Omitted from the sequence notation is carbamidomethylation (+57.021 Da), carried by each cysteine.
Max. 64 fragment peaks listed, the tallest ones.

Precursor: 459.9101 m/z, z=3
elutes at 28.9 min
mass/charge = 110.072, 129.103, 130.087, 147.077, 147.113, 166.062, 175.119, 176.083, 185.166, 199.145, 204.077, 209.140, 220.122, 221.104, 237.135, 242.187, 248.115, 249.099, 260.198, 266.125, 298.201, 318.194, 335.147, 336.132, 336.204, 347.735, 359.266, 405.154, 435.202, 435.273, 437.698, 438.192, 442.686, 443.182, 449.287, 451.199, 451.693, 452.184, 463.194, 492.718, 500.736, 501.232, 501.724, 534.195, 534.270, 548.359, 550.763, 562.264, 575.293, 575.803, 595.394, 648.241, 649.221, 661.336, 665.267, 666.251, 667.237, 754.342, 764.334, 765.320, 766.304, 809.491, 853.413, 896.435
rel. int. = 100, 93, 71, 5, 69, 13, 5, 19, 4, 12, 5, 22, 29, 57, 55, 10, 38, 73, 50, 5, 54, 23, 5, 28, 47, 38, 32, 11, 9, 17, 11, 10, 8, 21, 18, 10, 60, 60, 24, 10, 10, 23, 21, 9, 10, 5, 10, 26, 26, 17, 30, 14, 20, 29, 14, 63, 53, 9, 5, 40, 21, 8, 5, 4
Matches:
1. QHSSQ(deam)DVHVVLK - very high
Elemental formula: C59H96N18O20
Error: +2.6 ppm
Share of listed intensity explained: 72%
Backbone bonds with an ion: 7 of 11
Protein: NSFL1 cofactor p47 (NSFL1C, Q9UNZ2)
Species: Homo sapiens
Order not fixed by the main ion series: Q1-H2, S3-Q5, H8-V9
Peaks accounted for: 110.07: imm H | 129.10: y1-18 | 130.09: y1-17 | 147.11: y1 | 199.15: internal VV | 209.14: internal VH-28 | 237.14: internal VH | 242.19: y2-18 | 248.12: b2-18 | 249.10: b2-17 | 260.20: y2 | 266.13: b2 | 298.20: y5^2 | 335.15: b3-18 | 336.13: b3-17 | 336.20: internal VHV | 347.74: y6^2 | 359.27: y3 | 435.27: internal VHVV | 449.29: internal HVVL | 451.69: b8-18^2 | 452.18: b8-17^2 | 501.23: b9-18^2 | 501.72: b9-17^2 | 550.76: b10-18^2 | 595.39: y5 | 666.25: b6-18 | 667.24: b6-17 | 765.32: b7-18 | 766.30: b7-17 | 809.49: y7

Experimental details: The sample analysed here came from Homo sapiens. Digestion protease: trypsin. These are HCD spectra.